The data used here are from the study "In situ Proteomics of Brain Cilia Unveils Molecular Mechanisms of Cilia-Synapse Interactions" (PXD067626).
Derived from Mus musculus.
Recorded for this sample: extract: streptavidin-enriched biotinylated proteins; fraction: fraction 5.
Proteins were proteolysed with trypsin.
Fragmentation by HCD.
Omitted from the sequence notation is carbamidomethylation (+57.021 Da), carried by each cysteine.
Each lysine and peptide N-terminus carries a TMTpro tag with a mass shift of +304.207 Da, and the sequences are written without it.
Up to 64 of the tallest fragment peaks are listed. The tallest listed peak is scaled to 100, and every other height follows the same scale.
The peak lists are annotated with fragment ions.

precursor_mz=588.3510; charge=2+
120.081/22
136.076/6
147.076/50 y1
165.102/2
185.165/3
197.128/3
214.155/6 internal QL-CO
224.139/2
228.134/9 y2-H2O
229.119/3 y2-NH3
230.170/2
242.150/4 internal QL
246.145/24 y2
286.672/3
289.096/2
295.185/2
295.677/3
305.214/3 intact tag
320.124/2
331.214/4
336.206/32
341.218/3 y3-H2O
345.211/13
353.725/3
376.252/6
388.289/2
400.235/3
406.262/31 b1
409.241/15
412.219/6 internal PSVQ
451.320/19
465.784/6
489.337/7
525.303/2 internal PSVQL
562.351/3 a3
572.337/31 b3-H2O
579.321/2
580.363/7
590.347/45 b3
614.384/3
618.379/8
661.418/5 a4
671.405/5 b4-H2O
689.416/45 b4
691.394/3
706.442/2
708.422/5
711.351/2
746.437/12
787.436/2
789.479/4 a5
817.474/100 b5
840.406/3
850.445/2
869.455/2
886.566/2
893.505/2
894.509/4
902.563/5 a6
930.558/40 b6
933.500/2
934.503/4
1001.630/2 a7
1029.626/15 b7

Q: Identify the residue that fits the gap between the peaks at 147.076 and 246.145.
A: The match is valine (V): gap 99.069, residue mass 99.068.

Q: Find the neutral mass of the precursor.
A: Applying (m/z − 1.00728) × 2 yields 1174.687 Da.

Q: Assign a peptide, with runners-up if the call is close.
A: TPSVQLVQ
How sure: very strong, 99%

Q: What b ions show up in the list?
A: b1, b3, b4, b5, b6 and b7.

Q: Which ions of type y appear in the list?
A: y1 and y2.